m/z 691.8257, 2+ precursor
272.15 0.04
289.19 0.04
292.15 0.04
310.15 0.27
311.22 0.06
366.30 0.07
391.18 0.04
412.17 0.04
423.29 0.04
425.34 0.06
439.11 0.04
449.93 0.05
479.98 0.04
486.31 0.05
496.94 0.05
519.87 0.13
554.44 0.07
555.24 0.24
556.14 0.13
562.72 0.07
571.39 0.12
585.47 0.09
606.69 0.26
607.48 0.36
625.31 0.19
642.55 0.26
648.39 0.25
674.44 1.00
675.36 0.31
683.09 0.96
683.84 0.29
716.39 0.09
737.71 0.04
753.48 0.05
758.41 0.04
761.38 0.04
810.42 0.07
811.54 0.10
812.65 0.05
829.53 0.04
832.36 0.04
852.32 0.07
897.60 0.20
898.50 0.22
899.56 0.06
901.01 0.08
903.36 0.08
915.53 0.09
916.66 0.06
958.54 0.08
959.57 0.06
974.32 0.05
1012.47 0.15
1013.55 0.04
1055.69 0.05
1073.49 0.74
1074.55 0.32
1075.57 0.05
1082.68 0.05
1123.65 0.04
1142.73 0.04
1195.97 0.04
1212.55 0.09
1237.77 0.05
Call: VAAEDSGKAEDYK
Estimated probability: 99%
Other possibilities: none close
Formula: C58H91N15O24 | Calculated monoisotopic mass: 1381.6361 Da | Share of listed intensity explained: 50% | Taxon: Staphylococcus aureus | Residues the ladder does not order: Y12-K13
Ions assigned: 292.15 -> y2-18; 310.15 -> y2; 425.34 -> y3; 486.31 -> b5; 555.24 -> b6-18; 571.39 -> y10^2+; 606.69 -> y11^2+; 625.31 -> y5; 642.55 -> y12^2+; 683.09 -> precursor-18^2+; 753.48 -> y6; 758.41 -> b8; 810.42 -> y7; 811.54 -> b9-18; 812.65 -> b9-18 13C; 829.53 -> b9; 897.60 -> y8; 958.54 -> b10; 959.57 -> b10 13C; 1012.47 -> y9; 1013.55 -> y9 13C; 1073.49 -> b11; 1074.55 -> b11 13C; 1212.55 -> y11

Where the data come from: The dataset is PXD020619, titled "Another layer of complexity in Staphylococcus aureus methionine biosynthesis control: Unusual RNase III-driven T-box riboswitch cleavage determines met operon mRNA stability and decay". organism=Staphylococcus aureus subsp. aureus str. Newman. The sample: strain: Newman; material: cells; medium: chemically defined medium without methionine; treatment: methionine addition after methionine deprivation; dose: 10 mM methionine. Protein cleavage by trypsin. Expect fragment mass errors of up to 0.5 m/z.